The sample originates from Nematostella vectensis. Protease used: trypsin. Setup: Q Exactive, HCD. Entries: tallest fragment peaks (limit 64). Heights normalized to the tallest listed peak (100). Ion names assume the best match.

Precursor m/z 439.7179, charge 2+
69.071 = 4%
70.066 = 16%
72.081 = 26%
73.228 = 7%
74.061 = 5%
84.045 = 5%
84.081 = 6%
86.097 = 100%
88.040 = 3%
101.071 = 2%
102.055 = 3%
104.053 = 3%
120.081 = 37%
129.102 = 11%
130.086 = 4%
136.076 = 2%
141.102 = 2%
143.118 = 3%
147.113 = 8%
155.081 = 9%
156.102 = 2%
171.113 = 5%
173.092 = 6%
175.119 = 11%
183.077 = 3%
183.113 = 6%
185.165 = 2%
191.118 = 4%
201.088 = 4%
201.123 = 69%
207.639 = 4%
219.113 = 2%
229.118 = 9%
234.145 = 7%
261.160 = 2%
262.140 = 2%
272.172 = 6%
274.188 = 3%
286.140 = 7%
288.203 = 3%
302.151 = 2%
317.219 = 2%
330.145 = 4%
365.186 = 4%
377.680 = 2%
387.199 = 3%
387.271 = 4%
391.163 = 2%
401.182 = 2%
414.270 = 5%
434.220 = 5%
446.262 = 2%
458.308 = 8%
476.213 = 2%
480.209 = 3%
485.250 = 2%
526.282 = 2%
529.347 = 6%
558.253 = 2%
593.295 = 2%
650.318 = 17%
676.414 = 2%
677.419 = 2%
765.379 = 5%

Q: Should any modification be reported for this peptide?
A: No.

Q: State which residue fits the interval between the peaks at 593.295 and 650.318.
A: The observed gap, 57.023, agrees with the residue mass of glycine (G), 57.021.

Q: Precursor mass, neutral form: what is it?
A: Result 877.421 Da; calc: (m/z − 1.00728) × 2.

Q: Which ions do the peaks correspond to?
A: 147.11 y1 +K | 234.15 y2 +S | 365.19 y3 +M | 480.21 y4 +D | 593.30 y5 +L | 650.32 y6 +G | 229.12 b2 +DL | 286.14 b3 +G | 129.10 y1-H2O | 130.09 y1-NH3 | 88.04 a1 | 201.12 a2 | 143.12 LG-CO internal | 171.11 LG internal | 84.08 imm(K-NH3) | 86.10 imm(L/I) | 104.05 imm(M)

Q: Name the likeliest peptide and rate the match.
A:
#1 DLGLDMSK, probability 99%

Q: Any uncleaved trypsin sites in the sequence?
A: The peptide contains none.

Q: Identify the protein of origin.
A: Uncharacterized protein (NEMVEDRAFT_v1g188937, A7SEN0), residues 333 to 340.